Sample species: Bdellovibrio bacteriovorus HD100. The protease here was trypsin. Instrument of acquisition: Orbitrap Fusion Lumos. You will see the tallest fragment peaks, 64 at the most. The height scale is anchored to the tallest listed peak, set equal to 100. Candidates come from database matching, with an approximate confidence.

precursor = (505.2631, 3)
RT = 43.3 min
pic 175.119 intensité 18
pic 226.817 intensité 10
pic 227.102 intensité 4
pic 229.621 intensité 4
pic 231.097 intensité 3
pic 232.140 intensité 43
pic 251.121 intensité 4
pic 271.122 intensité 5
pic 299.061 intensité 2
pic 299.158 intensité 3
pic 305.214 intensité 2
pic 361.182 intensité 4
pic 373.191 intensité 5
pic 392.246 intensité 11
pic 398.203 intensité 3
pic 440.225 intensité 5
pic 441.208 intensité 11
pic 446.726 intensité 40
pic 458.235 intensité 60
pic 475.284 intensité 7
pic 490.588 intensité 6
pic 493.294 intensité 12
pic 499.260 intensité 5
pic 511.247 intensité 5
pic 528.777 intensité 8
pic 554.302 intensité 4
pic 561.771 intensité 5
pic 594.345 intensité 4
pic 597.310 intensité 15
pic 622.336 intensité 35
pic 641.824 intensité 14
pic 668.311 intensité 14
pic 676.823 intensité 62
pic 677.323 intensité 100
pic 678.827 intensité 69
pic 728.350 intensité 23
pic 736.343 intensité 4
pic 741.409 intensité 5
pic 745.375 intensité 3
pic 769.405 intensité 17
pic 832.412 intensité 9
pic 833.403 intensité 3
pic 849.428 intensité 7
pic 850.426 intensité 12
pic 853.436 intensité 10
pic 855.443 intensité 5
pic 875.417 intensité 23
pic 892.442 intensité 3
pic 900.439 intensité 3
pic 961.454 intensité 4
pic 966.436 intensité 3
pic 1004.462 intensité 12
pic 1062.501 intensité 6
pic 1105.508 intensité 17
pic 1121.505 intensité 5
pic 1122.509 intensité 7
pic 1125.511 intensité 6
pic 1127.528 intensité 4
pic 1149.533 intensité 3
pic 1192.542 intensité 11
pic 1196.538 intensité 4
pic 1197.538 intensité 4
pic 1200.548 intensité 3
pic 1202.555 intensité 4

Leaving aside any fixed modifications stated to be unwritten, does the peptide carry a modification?
Yes, namely a TMTpro tag on the N-terminus.

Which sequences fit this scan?
1. (+304.21)-STEFMRPEGR [confident, 99%]

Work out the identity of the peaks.
y1 at 175.12, internal-PE at 227.10, y4^2 at 229.62, internal-TE at 231.10, y2 at 232.14, y5-17^2 at 299.16, intact tag at 305.21, y3 at 361.18, y6^2 at 373.19, b1 at 392.25, y4-18 at 440.23, y4-17 at 441.21, y7^2 at 446.73, y4 at 458.24, b2-18 at 475.28, b2 at 493.29, precursor-18^3 at 499.26, y8^2 at 511.25, b6^2 at 528.78, y9^2 at 561.77, a3 at 594.35, y5-17 at 597.31, b3 at 622.34, b8^2 at 641.82, y6-17 at 728.35, a4 at 741.41, y6 at 745.38, b4 at 769.41, y7-17 at 875.42, y7 at 892.44, b5 at 900.44, y8-17 at 1004.46, y9-17 at 1105.51

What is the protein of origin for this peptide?
ATP-dependent 6-phosphofructokinase (pfkA, Q6MI00), residues 80 to 89.